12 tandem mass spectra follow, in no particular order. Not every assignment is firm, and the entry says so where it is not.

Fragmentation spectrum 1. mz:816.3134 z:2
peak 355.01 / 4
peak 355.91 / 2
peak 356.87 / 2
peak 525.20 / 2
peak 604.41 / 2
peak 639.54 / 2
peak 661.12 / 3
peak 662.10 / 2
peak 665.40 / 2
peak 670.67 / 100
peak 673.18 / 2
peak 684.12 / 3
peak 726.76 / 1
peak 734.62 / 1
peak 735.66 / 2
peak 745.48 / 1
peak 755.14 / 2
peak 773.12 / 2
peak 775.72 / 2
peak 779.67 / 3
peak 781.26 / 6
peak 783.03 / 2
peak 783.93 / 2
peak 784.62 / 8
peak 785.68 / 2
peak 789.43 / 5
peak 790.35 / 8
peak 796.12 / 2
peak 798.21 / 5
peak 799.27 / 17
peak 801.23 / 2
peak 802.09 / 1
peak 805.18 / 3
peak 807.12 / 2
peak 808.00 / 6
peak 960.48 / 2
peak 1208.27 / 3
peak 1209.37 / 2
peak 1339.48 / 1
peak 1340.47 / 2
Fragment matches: {"661.12": "y11^2", "684.12": "y6", "1208.27": "y10", "1209.37": "y10 M+1"}
Potential peptides:
  YFLTM[Oxidation]EM[Oxidation]GSTDC[Methylthio]R (strong, 90%)

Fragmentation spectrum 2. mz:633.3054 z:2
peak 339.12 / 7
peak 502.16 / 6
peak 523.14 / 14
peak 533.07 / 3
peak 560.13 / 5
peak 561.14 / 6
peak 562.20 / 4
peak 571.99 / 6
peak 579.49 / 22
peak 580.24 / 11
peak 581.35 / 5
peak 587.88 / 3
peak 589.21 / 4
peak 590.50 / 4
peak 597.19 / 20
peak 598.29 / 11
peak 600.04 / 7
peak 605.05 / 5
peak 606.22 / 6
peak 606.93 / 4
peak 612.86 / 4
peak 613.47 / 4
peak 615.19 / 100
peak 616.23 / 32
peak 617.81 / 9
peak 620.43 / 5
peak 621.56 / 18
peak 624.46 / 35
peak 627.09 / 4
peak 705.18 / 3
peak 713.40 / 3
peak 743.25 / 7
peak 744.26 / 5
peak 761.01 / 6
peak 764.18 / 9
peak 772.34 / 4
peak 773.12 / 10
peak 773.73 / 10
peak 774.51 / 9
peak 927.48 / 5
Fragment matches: {"339.12": "b3", "502.16": "b4", "523.14": "y5", "624.46": "parent-H2O^2", "743.25": "b6", "764.18": "y7", "772.34": "a7", "927.48": "y8"}
Potential peptides:
  [Gln->pyro-Glu]-QQVYQLGGIC[Methylthio]K (strong, 90%)

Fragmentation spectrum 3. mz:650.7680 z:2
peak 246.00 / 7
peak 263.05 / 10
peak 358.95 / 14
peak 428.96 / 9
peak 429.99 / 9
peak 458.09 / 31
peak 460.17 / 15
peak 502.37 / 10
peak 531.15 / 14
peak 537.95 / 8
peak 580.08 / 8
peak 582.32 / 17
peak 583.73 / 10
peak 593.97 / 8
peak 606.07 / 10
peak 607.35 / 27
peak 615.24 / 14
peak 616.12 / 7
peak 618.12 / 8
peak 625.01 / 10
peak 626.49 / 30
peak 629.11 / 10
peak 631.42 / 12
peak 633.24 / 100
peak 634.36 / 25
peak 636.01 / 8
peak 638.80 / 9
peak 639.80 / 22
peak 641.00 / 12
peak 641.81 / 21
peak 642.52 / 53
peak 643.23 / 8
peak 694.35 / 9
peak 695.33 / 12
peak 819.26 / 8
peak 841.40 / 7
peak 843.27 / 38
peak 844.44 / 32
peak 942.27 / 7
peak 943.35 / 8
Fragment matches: {"246.00": "y2", "358.95": "b4", "458.09": "b5", "460.17": "y4", "531.15": "y5", "641.81": "parent-H2O^2", "642.52": "parent-NH3^2", "694.35": "y6", "841.40": "b8", "843.27": "y7", "942.27": "y8"}
Potential peptides:
  DAGDVC[Methylthio]YADVAR (very strong, 99%)

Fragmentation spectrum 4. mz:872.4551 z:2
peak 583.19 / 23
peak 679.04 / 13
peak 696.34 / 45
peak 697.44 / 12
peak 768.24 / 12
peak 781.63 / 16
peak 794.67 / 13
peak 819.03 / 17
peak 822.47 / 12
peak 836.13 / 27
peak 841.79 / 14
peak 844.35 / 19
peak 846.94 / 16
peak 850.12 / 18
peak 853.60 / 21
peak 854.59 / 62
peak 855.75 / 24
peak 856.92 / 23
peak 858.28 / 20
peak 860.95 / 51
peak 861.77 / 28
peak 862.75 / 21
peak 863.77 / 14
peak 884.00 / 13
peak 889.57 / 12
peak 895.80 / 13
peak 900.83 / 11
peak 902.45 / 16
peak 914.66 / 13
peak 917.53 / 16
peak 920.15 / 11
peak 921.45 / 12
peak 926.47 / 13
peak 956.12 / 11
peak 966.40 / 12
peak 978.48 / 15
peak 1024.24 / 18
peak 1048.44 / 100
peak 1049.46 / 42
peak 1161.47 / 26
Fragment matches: {"583.19": "b5", "696.34": "b6", "697.44": "b6 M+1", "822.47": "y7", "1048.44": "y9", "1049.46": "y9 M+1", "1161.47": "y10"}
Potential peptides:
  LVEQLLPEC[Methylthio]LDGLQK (weak, 60%)
  something unlisted (weak, 40%)

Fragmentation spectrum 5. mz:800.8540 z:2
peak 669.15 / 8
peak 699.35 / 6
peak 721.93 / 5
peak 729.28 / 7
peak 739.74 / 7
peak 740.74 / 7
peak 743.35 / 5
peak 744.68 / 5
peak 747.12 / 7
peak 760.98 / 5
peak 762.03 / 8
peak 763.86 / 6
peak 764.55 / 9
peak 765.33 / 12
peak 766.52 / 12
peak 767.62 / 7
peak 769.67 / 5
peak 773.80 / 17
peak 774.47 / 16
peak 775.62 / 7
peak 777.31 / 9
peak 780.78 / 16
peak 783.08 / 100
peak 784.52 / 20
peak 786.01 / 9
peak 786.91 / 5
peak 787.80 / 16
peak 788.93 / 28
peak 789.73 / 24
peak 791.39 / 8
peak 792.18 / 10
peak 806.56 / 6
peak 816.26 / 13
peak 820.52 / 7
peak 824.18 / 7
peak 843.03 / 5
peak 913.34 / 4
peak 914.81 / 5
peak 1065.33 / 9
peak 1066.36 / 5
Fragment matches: {"792.18": "parent-H2O^2", "913.34": "b8", "1065.33": "y9", "1066.36": "y9 M+1"}
Potential peptides:
  SDM[Oxidation]SVDLC[Methylthio]AELLSR (strong, 90%)

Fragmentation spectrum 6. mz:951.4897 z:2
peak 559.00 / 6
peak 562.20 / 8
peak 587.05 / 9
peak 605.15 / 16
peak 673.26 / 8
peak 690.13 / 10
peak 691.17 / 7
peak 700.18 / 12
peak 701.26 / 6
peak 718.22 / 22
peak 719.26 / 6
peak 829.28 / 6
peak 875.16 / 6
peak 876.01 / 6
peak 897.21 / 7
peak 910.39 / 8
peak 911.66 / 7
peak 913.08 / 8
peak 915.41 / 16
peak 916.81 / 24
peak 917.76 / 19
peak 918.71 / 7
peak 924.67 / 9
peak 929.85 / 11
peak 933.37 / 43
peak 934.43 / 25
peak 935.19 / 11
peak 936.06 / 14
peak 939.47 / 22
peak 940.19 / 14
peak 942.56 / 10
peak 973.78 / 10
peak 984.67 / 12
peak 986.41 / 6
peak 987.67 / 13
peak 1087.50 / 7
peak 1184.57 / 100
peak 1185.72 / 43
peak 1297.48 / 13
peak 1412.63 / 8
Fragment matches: {"562.20": "y5", "587.05": "b6-H2O", "605.15": "b6", "690.13": "a7", "700.18": "b7-H2O", "701.26": "b7-H2O M+1", "718.22": "b7", "719.26": "b7 M+1", "942.56": "parent-H2O^2", "1087.50": "y10", "1184.57": "y11", "1185.72": "y11 M+1", "1297.48": "y12", "1412.63": "y13"}
Potential peptides:
  LGC[Methylthio]GLDLPPDSILVQSTK (strong, 90%)

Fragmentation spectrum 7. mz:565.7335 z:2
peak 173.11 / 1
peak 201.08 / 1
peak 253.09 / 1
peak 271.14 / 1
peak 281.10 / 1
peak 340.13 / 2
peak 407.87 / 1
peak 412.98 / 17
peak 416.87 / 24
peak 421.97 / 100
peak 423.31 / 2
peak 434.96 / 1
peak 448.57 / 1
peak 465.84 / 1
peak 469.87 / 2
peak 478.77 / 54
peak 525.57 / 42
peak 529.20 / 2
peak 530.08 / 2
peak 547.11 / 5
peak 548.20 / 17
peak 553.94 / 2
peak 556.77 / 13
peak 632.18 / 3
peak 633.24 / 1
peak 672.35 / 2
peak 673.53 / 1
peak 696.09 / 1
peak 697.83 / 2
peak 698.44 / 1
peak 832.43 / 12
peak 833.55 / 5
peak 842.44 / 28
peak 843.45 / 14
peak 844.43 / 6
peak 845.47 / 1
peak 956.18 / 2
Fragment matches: {"416.87": "b4-H2O", "478.77": "y8^2", "547.11": "y5", "556.77": "parent-H2O^2"}
Potential peptides:
  SSPYC[Methylthio]TDVGR (strong, 90%)

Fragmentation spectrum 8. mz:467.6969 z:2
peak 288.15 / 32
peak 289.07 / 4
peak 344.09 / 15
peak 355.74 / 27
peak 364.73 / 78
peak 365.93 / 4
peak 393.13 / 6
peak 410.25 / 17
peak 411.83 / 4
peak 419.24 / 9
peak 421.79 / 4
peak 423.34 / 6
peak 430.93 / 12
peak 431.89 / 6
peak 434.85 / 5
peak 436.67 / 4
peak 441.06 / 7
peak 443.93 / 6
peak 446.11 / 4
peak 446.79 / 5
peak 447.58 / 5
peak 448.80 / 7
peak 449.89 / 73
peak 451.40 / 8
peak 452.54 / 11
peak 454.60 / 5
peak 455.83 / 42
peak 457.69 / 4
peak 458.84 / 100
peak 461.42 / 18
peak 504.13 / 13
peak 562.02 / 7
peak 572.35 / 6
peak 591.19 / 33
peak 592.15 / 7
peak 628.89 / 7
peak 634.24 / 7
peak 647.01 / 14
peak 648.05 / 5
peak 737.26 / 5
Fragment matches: {"288.15": "y2", "344.09": "b3", "355.74": "y6-H2O^2", "364.73": "y6^2", "430.93": "b4", "458.84": "parent-H2O^2", "504.13": "y4", "591.19": "y5", "592.15": "y5 M+1", "647.01": "b6", "648.05": "b6 M+1"}
Potential peptides:
  C[Methylthio]GHSSELR (very strong, 99%)

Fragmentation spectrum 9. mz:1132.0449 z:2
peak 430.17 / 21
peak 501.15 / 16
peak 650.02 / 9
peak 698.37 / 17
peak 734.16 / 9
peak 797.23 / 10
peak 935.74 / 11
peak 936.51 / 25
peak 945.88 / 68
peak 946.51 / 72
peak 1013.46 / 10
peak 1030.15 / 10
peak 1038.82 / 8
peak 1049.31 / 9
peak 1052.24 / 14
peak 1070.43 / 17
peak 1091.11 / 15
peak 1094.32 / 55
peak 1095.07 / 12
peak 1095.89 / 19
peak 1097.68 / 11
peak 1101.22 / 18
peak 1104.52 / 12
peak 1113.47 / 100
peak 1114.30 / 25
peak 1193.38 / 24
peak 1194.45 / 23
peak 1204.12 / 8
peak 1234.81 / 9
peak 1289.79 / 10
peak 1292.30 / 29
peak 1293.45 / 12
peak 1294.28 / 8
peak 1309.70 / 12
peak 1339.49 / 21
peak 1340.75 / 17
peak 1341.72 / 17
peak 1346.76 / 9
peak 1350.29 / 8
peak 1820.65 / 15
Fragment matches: {"430.17": "y4", "501.15": "y5", "650.02": "y6", "797.23": "y16^2", "945.88": "y19^2", "1038.82": "y21^2", "1070.43": "b11", "1094.32": "y11", "1193.38": "y12", "1194.45": "y12 M+1"}
Potential peptides:
  VSSVPSNSNVVVGTTNAC[Methylthio]APSAR (strong, 90%)

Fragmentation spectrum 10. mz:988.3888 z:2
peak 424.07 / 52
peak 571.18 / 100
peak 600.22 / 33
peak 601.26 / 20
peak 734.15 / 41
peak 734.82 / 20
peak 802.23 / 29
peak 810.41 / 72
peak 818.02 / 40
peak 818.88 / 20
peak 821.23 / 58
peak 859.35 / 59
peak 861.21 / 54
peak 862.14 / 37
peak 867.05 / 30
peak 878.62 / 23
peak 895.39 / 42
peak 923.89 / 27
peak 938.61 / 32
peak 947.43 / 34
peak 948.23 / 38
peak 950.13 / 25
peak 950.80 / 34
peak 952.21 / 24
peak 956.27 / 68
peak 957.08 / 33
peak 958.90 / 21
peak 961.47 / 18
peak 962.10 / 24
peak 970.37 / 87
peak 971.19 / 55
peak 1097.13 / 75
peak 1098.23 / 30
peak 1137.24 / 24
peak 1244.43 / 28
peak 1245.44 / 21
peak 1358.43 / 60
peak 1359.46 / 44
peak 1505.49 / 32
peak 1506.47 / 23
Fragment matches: {"424.07": "y3", "571.18": "y4", "600.22": "b6-H2O", "734.15": "y5", "810.41": "y12^2", "821.23": "y6", "867.05": "y13^2", "895.39": "y14^2", "923.89": "y15^2", "950.13": "y7", "1097.13": "y8", "1098.23": "y8 M+1", "1137.24": "b10-H2O", "1244.43": "y9", "1245.44": "y9 M+1", "1358.43": "y10", "1359.46": "y10 M+1", "1505.49": "y11", "1506.47": "y11 M+1"}
Potential peptides:
  EGGLNM[Oxidation]NFM[Oxidation]ESYFC[Methylthio]QK (very strong, 99%)

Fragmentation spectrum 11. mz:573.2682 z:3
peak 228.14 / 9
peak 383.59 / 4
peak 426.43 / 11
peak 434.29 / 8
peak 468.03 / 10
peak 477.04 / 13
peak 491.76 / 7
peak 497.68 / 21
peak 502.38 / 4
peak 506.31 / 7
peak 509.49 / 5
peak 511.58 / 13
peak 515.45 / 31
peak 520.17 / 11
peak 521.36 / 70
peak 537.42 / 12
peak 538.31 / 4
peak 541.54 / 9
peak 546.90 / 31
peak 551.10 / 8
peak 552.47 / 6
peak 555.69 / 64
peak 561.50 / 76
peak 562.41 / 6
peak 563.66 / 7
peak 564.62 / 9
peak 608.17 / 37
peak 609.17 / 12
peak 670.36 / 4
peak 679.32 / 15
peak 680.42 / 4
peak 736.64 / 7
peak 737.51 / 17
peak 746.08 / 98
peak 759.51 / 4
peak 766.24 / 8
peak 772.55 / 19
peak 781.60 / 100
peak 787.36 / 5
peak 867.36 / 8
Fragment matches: {"228.14": "b3", "383.59": "y7^2", "426.43": "b8^2", "434.29": "y8^2", "477.04": "b9^2", "497.68": "y13^3", "511.58": "b10-H2O^2 or b10-NH3^2", "520.17": "b10^2", "521.36": "y14^3", "546.90": "b11-H2O^2", "551.10": "y4", "555.69": "b11^2", "608.17": "y5", "609.17": "y5 M+1", "679.32": "y6", "680.42": "y6 M+1", "746.08": "y13^2", "766.24": "y7", "772.55": "b15^2 or y14-H2O^2", "781.60": "y14^2", "867.36": "y8"}
Potential peptides:
  GVAPNHFQTSAGNC[Methylthio]LR (very strong, 99%)

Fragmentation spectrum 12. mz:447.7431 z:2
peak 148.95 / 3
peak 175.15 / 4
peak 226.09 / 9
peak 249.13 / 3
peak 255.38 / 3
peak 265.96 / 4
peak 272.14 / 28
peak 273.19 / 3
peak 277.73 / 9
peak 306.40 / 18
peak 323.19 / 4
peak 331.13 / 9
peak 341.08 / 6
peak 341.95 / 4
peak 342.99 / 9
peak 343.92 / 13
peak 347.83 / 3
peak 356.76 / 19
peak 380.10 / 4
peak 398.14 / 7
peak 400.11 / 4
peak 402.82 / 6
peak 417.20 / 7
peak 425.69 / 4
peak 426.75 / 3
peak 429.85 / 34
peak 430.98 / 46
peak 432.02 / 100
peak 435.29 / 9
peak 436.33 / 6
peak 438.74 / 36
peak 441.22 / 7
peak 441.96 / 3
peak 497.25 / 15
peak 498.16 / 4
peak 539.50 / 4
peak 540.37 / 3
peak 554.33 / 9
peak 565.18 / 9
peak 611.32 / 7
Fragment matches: {"175.15": "y1", "249.13": "y4^2", "272.14": "y2", "277.73": "y5^2", "306.40": "y6^2", "323.19": "b4-H2O", "341.08": "b4", "356.76": "y7^2", "380.10": "b5-H2O", "398.14": "b5", "400.11": "y3", "438.74": "parent-H2O^2", "497.25": "y4", "498.16": "y4 M+1", "554.33": "y5", "611.32": "y6"}
Potential peptides:
  [Gln->pyro-Glu]-QATGGPKPR (very strong, 99%)

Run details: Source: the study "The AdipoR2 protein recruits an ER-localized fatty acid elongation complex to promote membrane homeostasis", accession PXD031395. Species in the dataset: Caenorhabditis elegans and Homo sapiens. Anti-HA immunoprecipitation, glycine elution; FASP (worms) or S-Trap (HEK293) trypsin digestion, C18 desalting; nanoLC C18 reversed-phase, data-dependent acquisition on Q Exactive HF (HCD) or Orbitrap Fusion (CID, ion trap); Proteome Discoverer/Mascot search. Conditions of this sample: material: whole worms; extract: anti-HA immunoprecipitate; method: Orbitrap Fusion, CID ion trap. Digestion enzyme: trypsin. Acquired with CID fragmentation. Fragment m/z values are accurate only to about 0.5.